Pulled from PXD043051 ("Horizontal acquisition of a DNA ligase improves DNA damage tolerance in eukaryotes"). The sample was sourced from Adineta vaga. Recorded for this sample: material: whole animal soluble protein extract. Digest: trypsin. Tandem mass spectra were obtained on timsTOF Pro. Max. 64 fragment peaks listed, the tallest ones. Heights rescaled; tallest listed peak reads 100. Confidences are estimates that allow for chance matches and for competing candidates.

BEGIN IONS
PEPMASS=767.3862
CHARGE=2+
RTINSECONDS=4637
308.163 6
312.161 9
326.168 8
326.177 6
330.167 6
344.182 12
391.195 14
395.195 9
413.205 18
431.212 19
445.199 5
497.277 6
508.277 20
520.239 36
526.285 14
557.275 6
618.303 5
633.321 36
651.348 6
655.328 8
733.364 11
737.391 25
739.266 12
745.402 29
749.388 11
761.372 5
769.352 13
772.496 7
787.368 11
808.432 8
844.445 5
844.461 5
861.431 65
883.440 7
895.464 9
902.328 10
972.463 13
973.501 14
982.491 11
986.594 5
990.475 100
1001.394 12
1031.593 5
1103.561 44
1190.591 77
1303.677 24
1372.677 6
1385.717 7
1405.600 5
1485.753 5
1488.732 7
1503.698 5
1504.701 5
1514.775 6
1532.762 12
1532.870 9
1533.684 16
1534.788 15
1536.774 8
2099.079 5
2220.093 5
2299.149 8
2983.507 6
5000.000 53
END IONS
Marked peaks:
- b3-18, 326.168
- internal-SLE, 330.167
- b3, 344.182
- y3, 391.195
- b4-18, 413.205
- b4, 431.212
- y4, 520.239
- b5-18, 526.285
- y5, 633.321
- b6-18, 655.328
- y7, 861.431
- b8-18, 883.440
- y8-18, 972.463
- y8, 990.475
- y9, 1103.561
- y10, 1190.591
- y11, 1303.677
Peptide: ETISLEDLIESER
Assignment confidence: 0.99
Modified residues: none
Monoisotopic mass: 1532.7570 Da
Mass error: +0.6 ppm
Matched intensity: 52%
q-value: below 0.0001
Order not fixed by the main ion series: E1-T2, D7-L8, S11-R13